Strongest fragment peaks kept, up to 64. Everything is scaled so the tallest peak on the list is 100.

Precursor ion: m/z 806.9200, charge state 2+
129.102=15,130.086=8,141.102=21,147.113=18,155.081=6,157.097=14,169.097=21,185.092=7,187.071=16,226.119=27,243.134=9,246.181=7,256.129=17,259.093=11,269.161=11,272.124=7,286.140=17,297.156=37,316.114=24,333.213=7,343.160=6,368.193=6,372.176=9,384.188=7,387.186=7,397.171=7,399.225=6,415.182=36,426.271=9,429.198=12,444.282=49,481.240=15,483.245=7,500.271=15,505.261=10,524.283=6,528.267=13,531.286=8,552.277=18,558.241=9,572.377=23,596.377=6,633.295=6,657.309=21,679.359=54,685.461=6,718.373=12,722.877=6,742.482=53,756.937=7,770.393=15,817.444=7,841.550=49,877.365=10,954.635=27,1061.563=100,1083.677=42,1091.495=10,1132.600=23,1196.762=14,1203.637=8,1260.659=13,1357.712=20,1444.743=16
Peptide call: APSPGAAPFVNVGDSVK
ID confidence: almost certain, 99%
PTMs: none
Precursor mass error: -0.1 ppm
Share of listed intensity explained: 46%
Bonds covered: 12 of 16
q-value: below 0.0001
From protein: Biotin carboxyl carrier protein of acetyl-CoA carboxylase (accB, Q0K6X5)
Residues: 93-109
Observed mass: 1611.825 Da
Residues the ladder does not order: A1-P2, P8-F9, N11-V12, G13-D14
Labelled peaks: y1-H2O at 129.10; y1-NH3 at 130.09; a2 at 141.10; y1 at 147.11; b2 at 169.10; internal-PGA at 226.12; y2 at 246.18; b3 at 256.13; internal-VGD at 272.12; internal-PGAA at 297.16; y3 at 333.21; b6 at 481.24; y5 at 505.26; a7 at 524.28; y10 2+ at 531.29; b7 at 552.28; y14 2+ at 679.36; y7 at 718.37; y15 2+ at 722.88; y8 at 817.44; y10 at 1061.56; y11 at 1132.60; y12 at 1203.64; y13 at 1260.66; y14 at 1357.71; y15 at 1444.74
Probable second peptide in the scan: VGEEIEIVGIKPTVK (2+), giving b2 at 157.10; b3 at 286.14; b4 at 415.18; y4 at 444.28; b5 at 528.27; y5 at 572.38; b6 at 657.31; y6 at 685.46; y7 at 742.48; b7 at 770.39; y8 at 841.55; y9 at 954.64; y10 at 1083.68; y11 at 1196.76

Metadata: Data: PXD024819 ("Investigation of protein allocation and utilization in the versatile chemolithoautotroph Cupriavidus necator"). Species of origin: Cupriavidus necator H16. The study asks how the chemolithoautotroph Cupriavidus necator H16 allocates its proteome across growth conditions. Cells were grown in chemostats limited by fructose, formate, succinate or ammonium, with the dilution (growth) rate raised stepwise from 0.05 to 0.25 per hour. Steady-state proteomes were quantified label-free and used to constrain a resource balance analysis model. Sample conditions: strain: H16 (DSM 428); genome: GCA_000009285.2; material: whole cells; setting: chemostat steady state; medium: minimal medium, ammonium limitation (fructose carbon source); dilution rate: 0.20 per hour. Enzymatic digestion was performed using trypsin. The fragmentation method was HCD, and the measurements were made on Q Exactive HF.